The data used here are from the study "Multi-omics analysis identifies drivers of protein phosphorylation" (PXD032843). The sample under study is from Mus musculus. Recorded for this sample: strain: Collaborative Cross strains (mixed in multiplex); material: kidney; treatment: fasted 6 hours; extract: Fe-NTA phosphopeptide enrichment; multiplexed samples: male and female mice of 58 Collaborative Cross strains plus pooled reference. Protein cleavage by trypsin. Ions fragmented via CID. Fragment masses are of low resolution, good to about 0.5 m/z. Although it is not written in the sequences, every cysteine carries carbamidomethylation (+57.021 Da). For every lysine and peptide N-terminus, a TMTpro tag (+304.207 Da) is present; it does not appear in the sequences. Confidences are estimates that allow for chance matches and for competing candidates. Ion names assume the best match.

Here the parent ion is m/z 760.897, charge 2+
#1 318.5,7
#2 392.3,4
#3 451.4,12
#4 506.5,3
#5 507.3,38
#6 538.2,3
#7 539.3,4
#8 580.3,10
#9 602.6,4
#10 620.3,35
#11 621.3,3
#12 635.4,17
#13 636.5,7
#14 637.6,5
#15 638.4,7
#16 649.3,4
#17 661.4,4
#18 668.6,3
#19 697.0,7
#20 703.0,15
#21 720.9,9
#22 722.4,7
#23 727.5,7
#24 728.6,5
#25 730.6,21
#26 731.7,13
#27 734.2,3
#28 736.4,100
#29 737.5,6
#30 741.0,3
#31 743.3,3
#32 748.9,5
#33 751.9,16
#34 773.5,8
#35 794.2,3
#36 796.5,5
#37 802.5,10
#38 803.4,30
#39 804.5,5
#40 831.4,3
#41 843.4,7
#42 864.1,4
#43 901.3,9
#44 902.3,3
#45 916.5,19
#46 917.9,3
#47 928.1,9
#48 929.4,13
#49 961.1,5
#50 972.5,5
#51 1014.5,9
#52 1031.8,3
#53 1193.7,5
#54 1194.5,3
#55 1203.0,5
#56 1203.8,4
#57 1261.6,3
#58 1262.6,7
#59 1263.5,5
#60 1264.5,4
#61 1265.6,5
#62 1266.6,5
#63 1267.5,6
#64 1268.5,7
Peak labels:
y1 +K: 451.4
y2 +E: 580.3
y5 +PGS(ph): 901.3
y6 +L: 1014.5
b1 +S: 392.3
b2 +D: 507.3
b3 +L: 620.3
y3-H3PO4: 649.3
y5-H3PO4: 803.4
y6-H3PO4: 916.5
b6-H3PO4: 843.4
b7-H3PO4: 972.5
prec-H2O++: 751.9
b3 iso1: 621.3
y5 iso1: 902.3
First choice: SDLPGS(ph)EK
Probability: 0.99
Competing matches: none found
Calculated monoisotopic mass: 1519.7780 Da
Intensity explained: 34%
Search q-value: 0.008
Observed mass: 1519.779 Da
Residues whose order the peaks leave open: P4-S6